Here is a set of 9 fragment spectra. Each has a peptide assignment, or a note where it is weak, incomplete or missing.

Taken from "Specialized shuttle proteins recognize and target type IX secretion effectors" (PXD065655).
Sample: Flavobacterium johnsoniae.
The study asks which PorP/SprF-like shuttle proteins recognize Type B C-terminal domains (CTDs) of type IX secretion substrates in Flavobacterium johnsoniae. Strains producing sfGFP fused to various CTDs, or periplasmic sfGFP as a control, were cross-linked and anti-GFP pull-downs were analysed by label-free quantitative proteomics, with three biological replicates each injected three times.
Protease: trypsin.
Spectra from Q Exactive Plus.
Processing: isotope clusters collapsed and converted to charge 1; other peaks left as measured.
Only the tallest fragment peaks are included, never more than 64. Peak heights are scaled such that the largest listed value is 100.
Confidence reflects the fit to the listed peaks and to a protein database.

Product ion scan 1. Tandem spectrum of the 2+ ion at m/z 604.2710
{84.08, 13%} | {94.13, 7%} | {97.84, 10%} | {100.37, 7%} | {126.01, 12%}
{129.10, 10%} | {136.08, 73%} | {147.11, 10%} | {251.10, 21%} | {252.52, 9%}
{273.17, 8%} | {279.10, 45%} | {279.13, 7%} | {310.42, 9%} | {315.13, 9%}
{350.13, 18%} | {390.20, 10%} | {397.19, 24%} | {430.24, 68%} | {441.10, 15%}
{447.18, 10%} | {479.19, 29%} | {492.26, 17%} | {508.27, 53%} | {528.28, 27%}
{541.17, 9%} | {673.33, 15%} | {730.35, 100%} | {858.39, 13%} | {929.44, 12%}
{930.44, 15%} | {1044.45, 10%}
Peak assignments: none
Likeliest peptide: unknown

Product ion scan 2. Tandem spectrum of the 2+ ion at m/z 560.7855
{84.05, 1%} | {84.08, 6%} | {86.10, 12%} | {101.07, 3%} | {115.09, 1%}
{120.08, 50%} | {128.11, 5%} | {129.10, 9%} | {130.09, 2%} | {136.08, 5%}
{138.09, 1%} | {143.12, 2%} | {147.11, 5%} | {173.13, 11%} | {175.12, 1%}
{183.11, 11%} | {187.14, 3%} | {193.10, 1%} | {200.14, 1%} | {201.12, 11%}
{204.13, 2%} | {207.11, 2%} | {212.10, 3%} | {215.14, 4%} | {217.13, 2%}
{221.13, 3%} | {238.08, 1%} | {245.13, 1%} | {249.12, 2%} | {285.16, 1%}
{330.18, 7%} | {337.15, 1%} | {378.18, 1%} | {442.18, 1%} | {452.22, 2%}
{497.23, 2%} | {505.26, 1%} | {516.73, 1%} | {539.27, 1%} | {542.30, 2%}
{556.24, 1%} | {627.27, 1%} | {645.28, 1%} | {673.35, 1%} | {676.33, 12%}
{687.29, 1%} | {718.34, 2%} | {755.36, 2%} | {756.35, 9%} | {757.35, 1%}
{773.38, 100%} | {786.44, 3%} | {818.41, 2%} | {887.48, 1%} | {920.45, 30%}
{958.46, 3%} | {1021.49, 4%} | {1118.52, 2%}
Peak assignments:
- y1, 147.11
- y4, 505.26
- y6, 676.33
- y7, 773.38
- y8, 920.45
- y9, 1021.49
- b2, 201.12
- y1-H2O, 129.10
- y1-NH3, 130.09
- y2-H2O, 200.14
- y7-H2O, 755.36
- y7-NH3, 756.35
- y7-H2O^2, 378.18
- y8-NH3^2, 452.22
- b2-H2O, 183.11
- b3-H2O, 330.18
- a2, 173.13
- int PN, 212.10
- int FP-CO, 217.13
- int TF-CO, 221.13
- int FP, 245.13
- int TF, 249.12
- int PNGTE[+57.0215], 556.24
- int PNGTE[+57.0215]A, 627.27
- imm K-NH3, 84.08
- imm F, 120.08
Likeliest peptide: VTFPNGTE[+57.0215]AK
ID confidence: leaning

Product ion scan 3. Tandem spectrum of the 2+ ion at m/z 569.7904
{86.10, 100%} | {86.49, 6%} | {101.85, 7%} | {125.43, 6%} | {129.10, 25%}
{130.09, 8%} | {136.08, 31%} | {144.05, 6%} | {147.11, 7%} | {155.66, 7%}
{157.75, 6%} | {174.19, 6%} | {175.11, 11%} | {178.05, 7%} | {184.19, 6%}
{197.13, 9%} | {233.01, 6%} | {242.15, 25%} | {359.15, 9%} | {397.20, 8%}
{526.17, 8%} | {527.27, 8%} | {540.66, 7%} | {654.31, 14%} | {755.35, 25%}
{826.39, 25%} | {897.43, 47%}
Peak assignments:
- y1, 147.11
- y3, 397.20
- y5, 654.31
- y6, 755.35
- y7, 826.39
- y8, 897.43
- b3, 242.15
- y1-H2O, 129.10
- y1-NH3, 130.09
- imm L/I, 86.10
- imm Y, 136.08
Likeliest peptide: AGLAATAE[+57.0215]SYK
ID confidence: leaning

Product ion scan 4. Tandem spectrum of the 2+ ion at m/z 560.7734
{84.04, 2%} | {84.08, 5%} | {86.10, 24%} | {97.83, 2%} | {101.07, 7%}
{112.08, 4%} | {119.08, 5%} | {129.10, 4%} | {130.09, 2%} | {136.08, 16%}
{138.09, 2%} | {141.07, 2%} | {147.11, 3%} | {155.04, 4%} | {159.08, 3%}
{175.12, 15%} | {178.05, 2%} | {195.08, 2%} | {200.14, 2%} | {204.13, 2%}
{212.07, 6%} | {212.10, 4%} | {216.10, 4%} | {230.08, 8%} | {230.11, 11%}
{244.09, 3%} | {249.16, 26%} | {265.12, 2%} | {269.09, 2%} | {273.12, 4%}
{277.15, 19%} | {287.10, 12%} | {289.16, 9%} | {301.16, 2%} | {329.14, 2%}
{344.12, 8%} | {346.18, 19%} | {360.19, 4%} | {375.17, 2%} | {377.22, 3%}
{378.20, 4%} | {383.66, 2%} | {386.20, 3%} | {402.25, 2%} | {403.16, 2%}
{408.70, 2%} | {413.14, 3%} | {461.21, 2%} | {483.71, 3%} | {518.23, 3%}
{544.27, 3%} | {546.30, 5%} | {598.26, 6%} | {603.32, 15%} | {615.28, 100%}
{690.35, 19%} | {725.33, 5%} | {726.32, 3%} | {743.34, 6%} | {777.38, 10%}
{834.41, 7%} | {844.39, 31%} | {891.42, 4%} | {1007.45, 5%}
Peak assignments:
- y1, 175.12
- y3, 289.16
- y4, 461.21
- y5, 518.23
- y6, 615.28
- y7, 743.34
- y8, 844.39
- y9, 1007.45
- b2, 277.15
- b3, 378.20
- b5, 603.32
- y6-NH3, 598.26
- y7-H2O, 725.33
- y7-NH3, 726.32
- b3-H2O, 360.19
- a2, 249.16
- int TQ-H2O, 212.10
- int GD[+57.0215], 230.08
- int TQ, 230.11
- int YT, 265.12
- int GD[+57.0215]G, 287.10
- int GD[+57.0215]GG, 344.12
- imm Q-NH3, 84.04
- imm L/I, 86.10
- imm Q, 101.07
- imm Y, 136.08
Likeliest peptide: IYTQPGD[+57.0215]GGR
ID confidence: tentative

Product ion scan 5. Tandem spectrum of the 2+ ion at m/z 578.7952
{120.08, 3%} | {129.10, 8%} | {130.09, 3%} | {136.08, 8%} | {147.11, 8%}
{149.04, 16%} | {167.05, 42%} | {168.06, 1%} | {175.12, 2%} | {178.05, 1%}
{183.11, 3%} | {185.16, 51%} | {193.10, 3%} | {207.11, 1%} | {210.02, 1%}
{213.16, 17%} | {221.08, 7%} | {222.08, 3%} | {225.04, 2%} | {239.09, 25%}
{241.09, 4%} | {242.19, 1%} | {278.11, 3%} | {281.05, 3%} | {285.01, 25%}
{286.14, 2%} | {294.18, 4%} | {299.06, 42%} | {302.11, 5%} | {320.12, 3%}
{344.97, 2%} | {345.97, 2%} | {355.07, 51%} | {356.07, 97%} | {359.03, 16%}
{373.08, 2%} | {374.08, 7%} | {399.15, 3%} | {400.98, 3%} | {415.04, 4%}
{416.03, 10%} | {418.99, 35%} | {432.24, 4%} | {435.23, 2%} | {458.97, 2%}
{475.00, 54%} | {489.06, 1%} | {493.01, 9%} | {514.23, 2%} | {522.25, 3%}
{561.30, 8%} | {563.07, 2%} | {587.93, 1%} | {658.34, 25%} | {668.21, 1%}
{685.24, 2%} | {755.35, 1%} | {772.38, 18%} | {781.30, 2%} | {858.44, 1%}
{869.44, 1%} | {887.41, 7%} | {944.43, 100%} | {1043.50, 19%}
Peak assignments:
- y1, 147.11
- y3, 432.24
- y5, 658.34
- y6, 772.38
- y7, 887.41
- y8, 944.43
- y9, 1043.50
- b2, 213.16
- y1-H2O, 129.10
- y1-NH3, 130.09
- y6-NH3, 755.35
- a2, 185.16
- a3, 242.19
- int PED[+57.0215], 399.15
Likeliest peptide: IVGDNPED[+57.0215]IK
ID confidence: leaning

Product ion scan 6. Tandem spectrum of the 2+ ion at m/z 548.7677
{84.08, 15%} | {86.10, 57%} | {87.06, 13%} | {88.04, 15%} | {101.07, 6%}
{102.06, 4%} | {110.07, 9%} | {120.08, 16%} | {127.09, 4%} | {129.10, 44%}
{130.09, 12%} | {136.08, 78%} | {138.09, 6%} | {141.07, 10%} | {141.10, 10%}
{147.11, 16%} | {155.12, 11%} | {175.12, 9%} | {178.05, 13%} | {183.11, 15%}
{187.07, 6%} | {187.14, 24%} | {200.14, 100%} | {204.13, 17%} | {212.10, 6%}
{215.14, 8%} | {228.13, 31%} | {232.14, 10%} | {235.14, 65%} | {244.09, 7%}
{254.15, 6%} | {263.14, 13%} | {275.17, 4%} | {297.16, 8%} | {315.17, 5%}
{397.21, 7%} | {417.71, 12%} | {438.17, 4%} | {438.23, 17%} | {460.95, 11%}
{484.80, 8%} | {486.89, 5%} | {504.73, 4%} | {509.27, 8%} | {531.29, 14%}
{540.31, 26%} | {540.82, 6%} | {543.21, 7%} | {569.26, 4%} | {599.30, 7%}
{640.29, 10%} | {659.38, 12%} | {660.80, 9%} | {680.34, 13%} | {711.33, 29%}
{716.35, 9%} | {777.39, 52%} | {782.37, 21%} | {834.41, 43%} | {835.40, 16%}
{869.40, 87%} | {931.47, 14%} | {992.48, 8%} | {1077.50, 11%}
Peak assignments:
- y1, 147.11
- y3, 397.21
- y4, 569.26
- y5, 640.29
- y6, 711.33
- y7, 782.37
- y8, 869.40
- b2, 228.13
- b3, 315.17
- y1-H2O, 129.10
- y1-NH3, 130.09
- b3-H2O, 297.16
- a1, 87.06
- a2, 200.14
- int AD[+57.0215], 244.09
- imm K-NH3, 84.08
- imm L/I, 86.10
- imm Y, 136.08
Likeliest peptide: NLSAAAD[+57.0215]SYK
ID confidence: fairly confident
PTMs: carbamidomethylation on D7
Elemental formula: C46H73N13O18
Mass error: +1.1 ppm
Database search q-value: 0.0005

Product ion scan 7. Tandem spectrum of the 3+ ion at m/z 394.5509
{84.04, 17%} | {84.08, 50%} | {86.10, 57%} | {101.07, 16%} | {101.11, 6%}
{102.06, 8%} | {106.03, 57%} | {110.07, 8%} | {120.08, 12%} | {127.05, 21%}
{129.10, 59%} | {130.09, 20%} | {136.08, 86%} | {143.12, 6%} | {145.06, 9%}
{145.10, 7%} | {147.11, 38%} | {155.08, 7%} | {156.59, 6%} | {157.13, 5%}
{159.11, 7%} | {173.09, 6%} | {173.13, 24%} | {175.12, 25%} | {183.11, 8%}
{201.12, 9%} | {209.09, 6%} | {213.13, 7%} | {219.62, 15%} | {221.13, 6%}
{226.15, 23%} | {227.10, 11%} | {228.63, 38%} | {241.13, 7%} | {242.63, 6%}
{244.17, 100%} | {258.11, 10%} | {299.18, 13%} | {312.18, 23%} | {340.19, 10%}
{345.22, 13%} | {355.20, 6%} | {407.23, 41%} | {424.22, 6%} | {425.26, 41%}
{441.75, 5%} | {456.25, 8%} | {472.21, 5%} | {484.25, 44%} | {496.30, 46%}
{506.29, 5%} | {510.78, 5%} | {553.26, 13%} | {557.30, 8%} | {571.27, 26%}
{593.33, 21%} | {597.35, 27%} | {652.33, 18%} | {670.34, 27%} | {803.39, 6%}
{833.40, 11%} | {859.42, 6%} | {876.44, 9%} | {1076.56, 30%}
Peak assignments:
- y1, 175.12
- y2, 312.18
- y2^2, 156.59
- y3, 425.26
- y3^2, 213.13
- y4, 496.30
- y5, 597.35
- y5^2, 299.18
- y8^2, 441.75
- b4, 472.21
- imm K-NH3, 84.08
- imm L/I, 86.10
- imm K, 101.11
- imm H, 110.07
Likeliest peptide: [+57.0215]-NKDGLTALHR
ID confidence: tentative
Also possible: NKD[+57.0215]GLTALHR (doubtful); NK[+57.0215]DGLTALHR (doubtful)

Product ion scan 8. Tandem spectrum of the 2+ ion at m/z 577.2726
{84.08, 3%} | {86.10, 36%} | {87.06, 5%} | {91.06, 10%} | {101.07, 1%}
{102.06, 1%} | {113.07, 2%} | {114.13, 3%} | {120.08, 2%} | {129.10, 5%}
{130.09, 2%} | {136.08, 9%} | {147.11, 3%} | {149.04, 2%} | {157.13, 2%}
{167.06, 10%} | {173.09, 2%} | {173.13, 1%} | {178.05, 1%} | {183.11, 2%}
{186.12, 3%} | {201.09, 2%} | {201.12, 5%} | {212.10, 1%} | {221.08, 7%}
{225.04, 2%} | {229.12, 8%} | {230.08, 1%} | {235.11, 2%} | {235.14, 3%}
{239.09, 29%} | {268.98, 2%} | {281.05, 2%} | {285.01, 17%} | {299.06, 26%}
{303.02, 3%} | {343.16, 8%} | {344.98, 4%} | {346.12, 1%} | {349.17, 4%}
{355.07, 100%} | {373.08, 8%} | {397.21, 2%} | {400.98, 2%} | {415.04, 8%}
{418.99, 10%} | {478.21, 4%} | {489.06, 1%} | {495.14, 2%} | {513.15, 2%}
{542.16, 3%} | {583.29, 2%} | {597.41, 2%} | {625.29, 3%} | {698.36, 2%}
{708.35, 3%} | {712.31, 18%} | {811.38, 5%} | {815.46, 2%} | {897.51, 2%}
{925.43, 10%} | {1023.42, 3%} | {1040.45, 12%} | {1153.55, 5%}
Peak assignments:
- y1, 147.11
- y3, 349.17
- y4, 478.21
- y5, 625.29
- y6, 712.31
- y7, 811.38
- y8, 925.43
- y9, 1040.45
- b2, 229.12
- b3, 343.16
- y1-H2O, 129.10
- y1-NH3, 130.09
- y9-NH3, 1023.42
- a2, 201.12
- imm K-NH3, 84.08
- imm L/I, 86.10
- imm N, 87.06
- imm E, 102.06
- imm F, 120.08
Likeliest peptide: IDNVSFESS[+27.9949]K
ID confidence: tentative
Also possible: IDNVSFES[+27.9949]SK (tentative)

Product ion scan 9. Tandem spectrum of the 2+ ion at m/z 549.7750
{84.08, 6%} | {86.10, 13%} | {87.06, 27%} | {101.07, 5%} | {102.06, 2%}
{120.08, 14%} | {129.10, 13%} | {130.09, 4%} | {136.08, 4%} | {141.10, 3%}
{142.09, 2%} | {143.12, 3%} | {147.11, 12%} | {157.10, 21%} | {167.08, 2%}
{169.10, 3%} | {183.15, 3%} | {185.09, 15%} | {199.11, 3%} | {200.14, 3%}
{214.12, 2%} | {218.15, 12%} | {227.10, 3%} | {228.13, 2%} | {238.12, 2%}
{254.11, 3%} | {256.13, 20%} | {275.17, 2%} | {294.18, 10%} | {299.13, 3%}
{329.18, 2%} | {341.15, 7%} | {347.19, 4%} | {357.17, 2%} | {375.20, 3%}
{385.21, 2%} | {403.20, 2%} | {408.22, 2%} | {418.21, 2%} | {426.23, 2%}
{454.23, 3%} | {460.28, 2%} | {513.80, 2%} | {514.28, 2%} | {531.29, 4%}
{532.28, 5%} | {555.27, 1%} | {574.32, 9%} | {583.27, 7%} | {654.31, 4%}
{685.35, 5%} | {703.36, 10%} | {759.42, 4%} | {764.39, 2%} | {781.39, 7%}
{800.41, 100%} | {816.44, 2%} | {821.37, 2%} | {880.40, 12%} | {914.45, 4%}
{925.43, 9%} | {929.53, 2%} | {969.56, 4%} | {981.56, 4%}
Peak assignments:
- y1, 147.11
- y2, 218.15
- y3, 347.19
- y4, 460.28
- y5, 574.32
- y6, 703.36
- y7, 800.41
- y8, 914.45
- b2, 185.09
- b3, 299.13
- y1-H2O, 129.10
- y1-NH3, 130.09
- y2-H2O, 200.14
- y3-H2O, 329.18
- y6-H2O, 685.35
- b2-H2O, 167.08
- a2, 157.10
- int PE-CO, 199.11
- int VN, 214.12
- int PE, 227.10
- int NL, 228.13
- int NPE, 341.15
- int ENL, 357.17
- int PENL, 454.23
- int PENLE, 583.27
- int PENLEA, 654.31
- imm K-NH3, 84.08
- imm L/I, 86.10
- imm N, 87.06
- imm E, 102.06
Likeliest peptide: [+27.9949]-GVNPENLEAK
ID confidence: fairly confident
PTMs: formylation on the N-terminus
Elemental formula: C46H75N13O18
Mass error: +0.1 ppm
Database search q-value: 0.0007